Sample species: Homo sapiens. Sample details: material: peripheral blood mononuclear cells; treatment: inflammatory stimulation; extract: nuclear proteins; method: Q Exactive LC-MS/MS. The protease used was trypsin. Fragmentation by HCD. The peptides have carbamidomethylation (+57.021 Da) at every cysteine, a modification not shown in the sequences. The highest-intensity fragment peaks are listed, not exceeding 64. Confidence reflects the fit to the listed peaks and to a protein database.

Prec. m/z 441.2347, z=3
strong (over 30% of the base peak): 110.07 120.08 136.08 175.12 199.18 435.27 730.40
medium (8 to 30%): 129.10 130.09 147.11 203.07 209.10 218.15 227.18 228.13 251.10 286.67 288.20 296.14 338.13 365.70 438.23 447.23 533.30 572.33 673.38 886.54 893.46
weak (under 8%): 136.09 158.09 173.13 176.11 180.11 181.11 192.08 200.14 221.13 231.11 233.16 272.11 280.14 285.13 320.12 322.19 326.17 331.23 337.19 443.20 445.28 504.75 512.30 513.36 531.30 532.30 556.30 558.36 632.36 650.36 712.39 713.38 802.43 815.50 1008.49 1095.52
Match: LISN[Deamidated]YGTHFIR
P(correct): 99%
Chemical formula: C61H92N16O17
Theoretical neutral mass: 1320.6826 Da
Bonds covered: 9 of 10
Organism: Homo sapiens
Order taken from the database: none
Assigned peaks:
ion	m/z
immonium H	110.07
immonium F	120.08
immonium Y	136.08
y1-NH3	158.09
y1	175.12
a2	199.18
internal SN[Deamidated]	203.07
b2	227.18
internal HF	285.13
y4^2+	286.67
y2	288.20
internal GTH	296.14
y5^2+	337.19
y6^2+	365.70
y3	435.27
y7-H2O^2+	438.23
internal GTHF	443.20
y7^2+	447.23
y8^2+	504.75
y4	572.33
y5	673.38
y6-H2O	712.39
y6	730.40
y7	893.46
y8	1008.49
y9	1095.52